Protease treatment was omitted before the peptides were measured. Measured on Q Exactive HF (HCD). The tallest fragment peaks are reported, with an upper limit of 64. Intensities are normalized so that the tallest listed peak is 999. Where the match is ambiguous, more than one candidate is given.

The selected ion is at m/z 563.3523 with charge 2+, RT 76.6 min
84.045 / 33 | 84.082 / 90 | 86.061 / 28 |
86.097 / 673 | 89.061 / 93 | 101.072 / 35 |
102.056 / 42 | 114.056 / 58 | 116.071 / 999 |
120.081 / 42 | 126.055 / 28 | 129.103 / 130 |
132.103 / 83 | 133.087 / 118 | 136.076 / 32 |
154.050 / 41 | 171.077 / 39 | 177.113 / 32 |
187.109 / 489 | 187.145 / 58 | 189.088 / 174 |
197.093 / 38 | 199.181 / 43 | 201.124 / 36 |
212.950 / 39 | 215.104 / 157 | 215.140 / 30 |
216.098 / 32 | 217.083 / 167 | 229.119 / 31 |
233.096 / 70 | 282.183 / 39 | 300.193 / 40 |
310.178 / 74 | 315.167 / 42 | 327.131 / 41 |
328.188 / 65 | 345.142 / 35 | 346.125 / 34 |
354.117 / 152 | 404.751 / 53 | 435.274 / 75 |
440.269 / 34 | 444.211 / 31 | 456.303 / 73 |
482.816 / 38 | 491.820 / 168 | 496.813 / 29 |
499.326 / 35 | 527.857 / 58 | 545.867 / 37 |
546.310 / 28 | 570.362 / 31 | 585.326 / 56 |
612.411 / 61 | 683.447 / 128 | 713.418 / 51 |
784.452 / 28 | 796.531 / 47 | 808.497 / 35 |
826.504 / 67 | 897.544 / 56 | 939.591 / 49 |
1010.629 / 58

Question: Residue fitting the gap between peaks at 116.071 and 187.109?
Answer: A difference of 71.038 is observed; it matches alanine (A), residue mass 71.037.

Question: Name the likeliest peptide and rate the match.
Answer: (ac)-ATLKEKLIAP, probability 99%

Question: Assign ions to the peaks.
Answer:
116.07: y(1)
86.10: imm. L/I
187.11: y(2)
215.10: b(2)
84.08: imm. K-NH3
310.18: b(3)-H2O
456.30: y(8)++
826.50: b(7)
328.19: b(3)
187.15: TL-CO internal
114.06: b(1)
1010.63: b(9)
585.33: b(5)
404.75: b(7)-H2O++
713.42: b(6)
939.59: b(8)
102.06: imm. E
300.19: y(3)
282.18: y(3)-H2O
197.09: b(2)-H2O
808.50: b(7)-H2O
499.33: LKEK internal
84.05: imm. E-H2O
215.14: TL internal
496.81: b(9)-H2O++
86.06: a(1)

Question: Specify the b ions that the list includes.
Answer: b1, b2, b3, b5, b6, b7, b8 and b9.

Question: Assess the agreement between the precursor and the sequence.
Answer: Theoretical m/z = 563.3475, thus error = +8.5 ppm.

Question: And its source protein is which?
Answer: L-lactate dehydrogenase B chain (LDHB, P07195), residues 2 to 11.